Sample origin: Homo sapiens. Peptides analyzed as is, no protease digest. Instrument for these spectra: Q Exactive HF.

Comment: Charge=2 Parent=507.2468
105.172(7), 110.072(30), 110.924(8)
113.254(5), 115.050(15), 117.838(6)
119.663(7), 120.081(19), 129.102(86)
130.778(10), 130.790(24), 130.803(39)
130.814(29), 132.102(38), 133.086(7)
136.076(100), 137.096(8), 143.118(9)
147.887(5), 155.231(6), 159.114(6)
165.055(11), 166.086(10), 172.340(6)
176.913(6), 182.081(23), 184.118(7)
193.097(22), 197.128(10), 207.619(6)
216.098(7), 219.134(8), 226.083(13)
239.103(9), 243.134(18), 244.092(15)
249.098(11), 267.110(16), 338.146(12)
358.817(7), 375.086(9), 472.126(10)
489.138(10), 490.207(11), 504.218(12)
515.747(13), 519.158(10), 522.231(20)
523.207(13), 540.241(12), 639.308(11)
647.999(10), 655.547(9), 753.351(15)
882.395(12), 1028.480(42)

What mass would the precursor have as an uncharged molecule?
With 1.00728 as the proton mass, (m/z − 1.00728) × 2 = 1012.479 Da.

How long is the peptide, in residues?
9 residues.

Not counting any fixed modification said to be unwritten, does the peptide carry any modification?
The answer is no.

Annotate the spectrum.
y1 +L 132.102, b2 +EH 267.110, b3 +A 338.146, b5 +TT 540.241, b6 +V 639.308, b7 +N 753.351, b8 +E 882.395, y2-H2O 243.134, b2-H2O 249.098, b5-H2O 522.231, imm(H) 110.072

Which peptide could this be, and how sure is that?
EHATTVNEL
P(correct): 99%
Other candidates: none in contention

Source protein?
GRIP and coiled-coil domain-containing protein 2 (GCC2, Q8IWJ2), residues 1116 to 1124.

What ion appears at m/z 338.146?
It is b3 at m/z 338.146: the first 3 residues (EHA), charge 1+.

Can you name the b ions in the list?
b2, b3, b5, b6, b7 and b8.

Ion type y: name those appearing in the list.
y1.